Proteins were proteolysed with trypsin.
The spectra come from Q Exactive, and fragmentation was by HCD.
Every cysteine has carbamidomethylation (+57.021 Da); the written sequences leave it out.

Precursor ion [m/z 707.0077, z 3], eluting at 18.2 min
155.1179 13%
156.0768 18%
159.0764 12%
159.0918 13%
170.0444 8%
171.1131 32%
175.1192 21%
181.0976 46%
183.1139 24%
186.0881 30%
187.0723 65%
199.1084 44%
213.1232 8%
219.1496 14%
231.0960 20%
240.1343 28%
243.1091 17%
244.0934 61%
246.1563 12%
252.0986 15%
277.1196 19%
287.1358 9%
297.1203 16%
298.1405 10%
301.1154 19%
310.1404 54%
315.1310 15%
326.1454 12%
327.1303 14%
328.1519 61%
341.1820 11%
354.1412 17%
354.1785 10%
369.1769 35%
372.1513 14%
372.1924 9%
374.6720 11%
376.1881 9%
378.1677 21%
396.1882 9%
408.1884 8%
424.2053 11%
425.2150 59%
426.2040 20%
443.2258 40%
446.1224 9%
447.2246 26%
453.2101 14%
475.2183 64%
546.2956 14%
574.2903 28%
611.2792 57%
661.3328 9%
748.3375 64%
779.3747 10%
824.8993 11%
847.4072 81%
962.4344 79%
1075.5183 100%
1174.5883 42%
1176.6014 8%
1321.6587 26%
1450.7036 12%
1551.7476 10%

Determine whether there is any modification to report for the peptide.
No modification to report.

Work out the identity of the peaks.
175.1192 y1+, 425.2150 y3+, 611.2792 y5+, 748.3375 y6+, 374.6720 y6++, 847.4072 y7+, 424.2053 y7++, 962.4344 y8+, 1075.5183 y9+, 1174.5883 y10+, 1321.6587 y11+, 661.3328 y11++, 1450.7036 y12+, 1551.7476 y13+, 824.8993 y14++, 186.0881 b3+, 315.1310 b4+, 372.1513 b5+, 408.1884 y3-NH3+, 297.1203 b4-H2O+, 354.1412 b5-H2O+, 453.2101 b6-H2O+, 287.1358 a4+, 159.0764 internal GE-CO, 171.1131 internal PT-CO, 181.0976 internal PT-H2O, 187.0723 internal GE, 199.1084 internal PT, 231.0960 internal TE, 244.0934 internal GGE, 277.1196 internal EF, 301.1154 internal GGEG, 310.1404 internal PTE-H2O, 328.1519 internal PTE, 376.1881 internal EFV, 378.1677 internal TEF, 475.2183 internal PTEF, 574.2903 internal PTEFV

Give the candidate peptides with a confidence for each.
1. AGGEGVPTEFVIDVHGESYR	near certain, 99%

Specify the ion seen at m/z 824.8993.
The ion y14++ accounts for m/z 824.8993: the last 14 residues (PTEFVIDVHGESYR), charge 2+.

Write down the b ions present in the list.
b3, b4 and b5.